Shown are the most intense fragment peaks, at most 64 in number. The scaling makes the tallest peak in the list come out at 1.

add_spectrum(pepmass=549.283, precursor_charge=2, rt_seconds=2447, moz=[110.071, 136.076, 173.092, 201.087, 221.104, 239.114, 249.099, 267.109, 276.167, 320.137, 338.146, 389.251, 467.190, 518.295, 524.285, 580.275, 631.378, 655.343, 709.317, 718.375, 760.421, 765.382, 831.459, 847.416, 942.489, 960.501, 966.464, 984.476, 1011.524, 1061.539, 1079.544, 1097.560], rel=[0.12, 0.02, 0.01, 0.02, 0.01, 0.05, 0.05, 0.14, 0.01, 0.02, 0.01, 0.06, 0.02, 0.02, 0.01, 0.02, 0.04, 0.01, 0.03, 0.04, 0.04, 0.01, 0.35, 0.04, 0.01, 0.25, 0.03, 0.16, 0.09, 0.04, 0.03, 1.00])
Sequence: HEAEIETRI
Assignment confidence: near certain
Formula: C46H76N14O17; Monoisotopic mass: 1096.5513 Da; Cleavages seen: 7 of 8; Source protein: Helicase SRCAP (SRCAP, Q6ZRS2); Species: Homo sapiens; Observed mass: 1096.551 Da; Order not fixed by the main ion series: T7-R8
Annotated peaks: immonium H at 110.071, int(EA-CO) at 173.092, int(EA) at 201.087, a2 at 239.114, b2-H2O at 249.099, b2 at 267.109, b3-H2O at 320.137, b3 at 338.146, y3 at 389.251, b4 at 467.190, y4 at 518.295, b5 at 580.275, y5 at 631.378, b6 at 709.317, y6 at 760.421, y7 at 831.459, y8-H2O at 942.489, y8 at 960.501, b8 at 966.464, p at 1097.560

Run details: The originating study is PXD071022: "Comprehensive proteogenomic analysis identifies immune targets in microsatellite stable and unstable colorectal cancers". Taxon: Homo sapiens. Sample conditions: material: primary tumor tissue (large intestine); clinical group: mucinous adenocarcinoma; extract: HLA class I peptides (W6/32 immunoprecipitation). The peptides were analyzed without enzymatic digestion. MS instrument: Orbitrap Ascend.